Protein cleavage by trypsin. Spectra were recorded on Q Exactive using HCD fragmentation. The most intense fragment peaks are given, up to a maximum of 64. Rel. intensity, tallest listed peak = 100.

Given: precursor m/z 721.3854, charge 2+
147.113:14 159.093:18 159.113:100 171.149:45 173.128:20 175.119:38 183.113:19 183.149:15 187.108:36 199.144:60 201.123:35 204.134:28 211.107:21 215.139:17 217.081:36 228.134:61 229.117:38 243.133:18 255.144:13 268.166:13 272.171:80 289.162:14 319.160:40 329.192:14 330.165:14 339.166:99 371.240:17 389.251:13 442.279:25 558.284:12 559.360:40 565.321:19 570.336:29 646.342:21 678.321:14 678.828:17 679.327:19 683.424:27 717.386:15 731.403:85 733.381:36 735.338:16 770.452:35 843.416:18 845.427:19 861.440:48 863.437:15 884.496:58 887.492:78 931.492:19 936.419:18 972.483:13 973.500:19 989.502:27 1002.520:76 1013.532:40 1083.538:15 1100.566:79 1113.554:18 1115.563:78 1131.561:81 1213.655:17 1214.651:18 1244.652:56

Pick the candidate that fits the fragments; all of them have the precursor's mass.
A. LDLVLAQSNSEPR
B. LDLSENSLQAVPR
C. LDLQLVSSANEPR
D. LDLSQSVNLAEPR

B.

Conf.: very strong, 99%
Explained peaks: 175.12 [y1], 272.17 [y2], 371.24 [y3], 442.28 [y4], 570.34 [y5], 683.42 [y6], 770.45 [y7], 884.50 [y8], 1013.53 [y9], 1100.57 [y10], 1213.66 [y11], 229.12 [b2], 558.28 [b5], 255.14 [y2-NH3], 1083.54 [y10-NH3], 211.11 [b2-H2O], 201.12 [a2], 268.17 [internal AVP], 330.17 [internal LSE], 1214.65 [y11 iso1]